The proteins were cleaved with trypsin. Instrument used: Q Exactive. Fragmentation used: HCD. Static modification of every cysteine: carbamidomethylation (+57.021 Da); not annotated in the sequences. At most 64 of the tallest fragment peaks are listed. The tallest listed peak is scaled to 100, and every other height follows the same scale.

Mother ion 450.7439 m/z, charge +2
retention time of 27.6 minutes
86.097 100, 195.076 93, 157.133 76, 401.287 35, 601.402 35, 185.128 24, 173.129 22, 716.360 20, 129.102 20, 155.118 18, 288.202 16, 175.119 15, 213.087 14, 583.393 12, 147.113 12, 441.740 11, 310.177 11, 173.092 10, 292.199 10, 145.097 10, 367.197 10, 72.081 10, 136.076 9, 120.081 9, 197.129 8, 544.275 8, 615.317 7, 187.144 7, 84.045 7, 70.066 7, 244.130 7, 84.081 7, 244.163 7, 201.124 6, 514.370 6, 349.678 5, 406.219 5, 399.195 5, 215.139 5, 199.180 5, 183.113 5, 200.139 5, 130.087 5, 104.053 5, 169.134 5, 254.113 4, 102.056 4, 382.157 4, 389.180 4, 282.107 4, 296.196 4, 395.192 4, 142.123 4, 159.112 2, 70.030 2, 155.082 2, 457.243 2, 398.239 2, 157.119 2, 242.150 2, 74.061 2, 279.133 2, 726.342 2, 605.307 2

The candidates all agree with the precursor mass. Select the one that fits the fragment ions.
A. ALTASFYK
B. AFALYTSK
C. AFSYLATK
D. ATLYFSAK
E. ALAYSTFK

Option: A; peptide: ALTASFYK. Matching the b and y ions to the spectrum gives 7 for A, 1 for B, 1 for C, 3 for D and 3 for E.

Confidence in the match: 0.99
Labelled peaks: 147.113 [y1 +K]; 310.177 [y2 +Y]; 457.243 [y3 +F]; 544.275 [y4 +S]; 615.317 [y5 +A]; 716.360 [y6 +T]; 185.128 [b2 +AL]; 129.102 [y1-H2O]; 130.087 [y1-NH3]; 349.678 [y6-H2O++]; 406.219 [y7-H2O++]; 157.133 [a2]; 441.740 [parent-H2O++]; 74.061 [imm T]; 84.081 [imm K-NH3]; 86.097 [imm L/I]; 120.081 [imm F]; 136.076 [imm Y]